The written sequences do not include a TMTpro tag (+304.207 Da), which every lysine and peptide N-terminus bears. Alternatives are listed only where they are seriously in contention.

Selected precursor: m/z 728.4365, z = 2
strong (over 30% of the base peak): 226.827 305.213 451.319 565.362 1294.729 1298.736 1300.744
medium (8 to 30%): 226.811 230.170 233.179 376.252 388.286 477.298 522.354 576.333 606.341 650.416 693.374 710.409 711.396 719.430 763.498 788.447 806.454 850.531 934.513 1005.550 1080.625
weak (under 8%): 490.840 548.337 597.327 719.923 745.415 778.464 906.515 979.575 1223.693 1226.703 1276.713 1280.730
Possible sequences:
#1 ATESIQAK, probability 99%
Formula: C51[13C]14H112N12[15N]4O20
Calculated mass: 1454.8590 Da
Mass error: -0.4 ppm
Intensity explained: 52%
Backbone bonds with an ion: 7 of 7
Protein match: Peptidase T (pepT, Q6MJ83)
Neutral mass: 1454.858 Da
Order taken from the database: none
What each peak is: 451.319 [y1], 305.213 [intact tag], 693.374 [b4], 934.513 [b6], 522.354 [y2], 806.454 [b5], 606.341 [b3], 650.416 [y3], 1080.625 [y7], 1005.550 [b7], 719.430 [precursor-18^2], 376.252 [b1], 850.531 [y5], 477.298 [b2], 763.498 [y4], 788.447 [b5-18], 979.575 [y6], 906.515 [a6], 719.923 [precursor-17^2], 778.464 [a5]

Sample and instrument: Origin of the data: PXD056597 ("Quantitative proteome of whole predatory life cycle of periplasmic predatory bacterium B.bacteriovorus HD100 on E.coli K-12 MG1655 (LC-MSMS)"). The sample under study is from Bdellovibrio bacteriovorus HD100. Sample details: strain: HD100 and K-12 MG1655; material: cell pellet; genotype: wild type; medium: Ca/HEPES buffer. Enzymatic digestion was performed using trypsin. Which instrument? Orbitrap Fusion Lumos.